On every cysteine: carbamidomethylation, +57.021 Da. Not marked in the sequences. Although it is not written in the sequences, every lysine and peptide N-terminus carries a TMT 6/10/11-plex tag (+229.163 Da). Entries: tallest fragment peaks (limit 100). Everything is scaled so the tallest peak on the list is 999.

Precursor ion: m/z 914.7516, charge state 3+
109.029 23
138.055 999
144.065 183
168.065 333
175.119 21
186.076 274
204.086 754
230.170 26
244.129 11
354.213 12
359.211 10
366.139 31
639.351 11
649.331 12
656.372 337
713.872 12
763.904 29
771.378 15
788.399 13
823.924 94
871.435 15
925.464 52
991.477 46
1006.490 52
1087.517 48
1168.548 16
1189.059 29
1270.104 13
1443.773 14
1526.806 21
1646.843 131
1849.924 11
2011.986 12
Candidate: EN[Glycan:HexNAc4Hex3]ISDPTSPVR
Confidence in the match: high
Other possibilities: nothing close
Modified residues: an N-glycan of composition HexNAc4Hex3 on N2
Chemical formula: C108[13C]4H185N20[15N]O57
Calculated monoisotopic mass: 2741.2328 Da
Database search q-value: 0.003
Observed mass: 2741.233 Da
What each peak is:
138.055 HexNAc fragment
144.065 HexNAc fragment
168.065 HexNAc-2H2O
175.119 y1
186.076 HexNAc-H2O
204.086 HexNAc
230.170 tag ion
354.213 y3-NH3
359.211 b1
366.139 HexHexNAc
639.351 y6-NH3
656.372 y6
771.378 b5-NH3
788.399 b5
823.924 Y1^2
925.464 Y2^2
1006.490 Y3^2
1087.517 Y4^2
1168.548 Y5^2
1443.773 Y0
1646.843 Y1
1849.924 Y2
2011.986 Y3

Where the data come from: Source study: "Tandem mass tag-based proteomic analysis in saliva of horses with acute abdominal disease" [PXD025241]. Sample species: Equus caballus. Recorded for this sample: material: saliva; mixed conditions: acute abdominal disease and healthy horses with pooled internal standard. The proteins were cleaved with trypsin. Tandem mass spectra were obtained on Q Exactive Plus.